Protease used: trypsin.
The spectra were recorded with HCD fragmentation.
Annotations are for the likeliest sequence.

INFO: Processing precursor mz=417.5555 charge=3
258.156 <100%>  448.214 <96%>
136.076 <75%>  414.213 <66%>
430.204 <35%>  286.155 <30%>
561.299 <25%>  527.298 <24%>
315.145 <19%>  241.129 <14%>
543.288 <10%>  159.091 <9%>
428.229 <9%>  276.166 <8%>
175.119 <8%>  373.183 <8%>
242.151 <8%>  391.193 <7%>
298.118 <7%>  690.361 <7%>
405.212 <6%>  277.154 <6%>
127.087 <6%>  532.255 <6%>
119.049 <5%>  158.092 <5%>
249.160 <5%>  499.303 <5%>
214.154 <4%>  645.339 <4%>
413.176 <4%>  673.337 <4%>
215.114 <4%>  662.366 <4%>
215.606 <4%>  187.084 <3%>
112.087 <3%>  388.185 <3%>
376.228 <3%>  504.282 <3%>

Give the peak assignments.
112.087 immonium R-NH3
136.076 immonium Y
158.092 y(1)-NH3
159.091 immonium W
175.119 y(1)
214.154 internal QL-CO
215.606 y(4)-H2O^2
242.151 internal QL
249.160 internal LY-CO
258.156 y(2)-H2O
276.166 y(2)
277.154 internal LY
286.155 b(2)
315.145 internal WQ
373.183 y(3)-H2O
391.193 y(3)
405.212 internal QLY
414.213 b(3)
428.229 internal WQL
430.204 y(4)-H2O
448.214 y(4)
499.303 a(4)
527.298 b(4)
543.288 y(5)-H2O
561.299 y(5)
662.366 a(5)
673.337 b(5)-NH3
690.361 b(5)

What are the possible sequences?
1. VWQLYIGDTR | 99%

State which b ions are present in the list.
b2, b3, b4 and b5.

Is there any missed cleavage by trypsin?
None present.